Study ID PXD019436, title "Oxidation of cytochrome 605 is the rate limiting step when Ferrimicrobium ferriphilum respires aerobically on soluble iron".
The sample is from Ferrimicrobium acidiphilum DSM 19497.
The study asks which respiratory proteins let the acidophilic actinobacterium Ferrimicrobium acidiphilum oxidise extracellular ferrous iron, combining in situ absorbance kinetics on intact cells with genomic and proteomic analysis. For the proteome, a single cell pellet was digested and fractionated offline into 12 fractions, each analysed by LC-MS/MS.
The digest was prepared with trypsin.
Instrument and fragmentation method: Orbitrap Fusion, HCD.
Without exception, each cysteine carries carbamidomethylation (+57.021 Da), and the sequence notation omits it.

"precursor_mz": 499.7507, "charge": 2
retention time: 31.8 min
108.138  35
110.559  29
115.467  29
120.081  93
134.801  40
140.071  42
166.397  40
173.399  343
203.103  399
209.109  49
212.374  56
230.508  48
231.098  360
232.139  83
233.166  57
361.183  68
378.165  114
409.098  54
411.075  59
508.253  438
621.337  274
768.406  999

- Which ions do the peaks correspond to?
  232.139 is y2, 361.183 is y3, 508.253 is y4, 621.337 is y5, 768.406 is y6, 231.098 is b2, 378.165 is b3, 203.103 is a2, 120.081 is imm F

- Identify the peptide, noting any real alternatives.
  TEFLFEGR - firm, 99%

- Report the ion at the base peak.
  The ion at m/z 768.406 is y6, corresponding to the last 6 residues (FLFEGR), charge 1+.

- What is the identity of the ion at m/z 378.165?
  The peak at m/z 378.165 is b3: the first 3 residues (TEF), charge 1+.

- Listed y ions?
  y2, y3, y4, y5 and y6.

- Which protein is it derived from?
  Phosphoenolpyruvate-protein phosphotransferase (ptsI, A0A0D8FQ28), residues 327 to 334.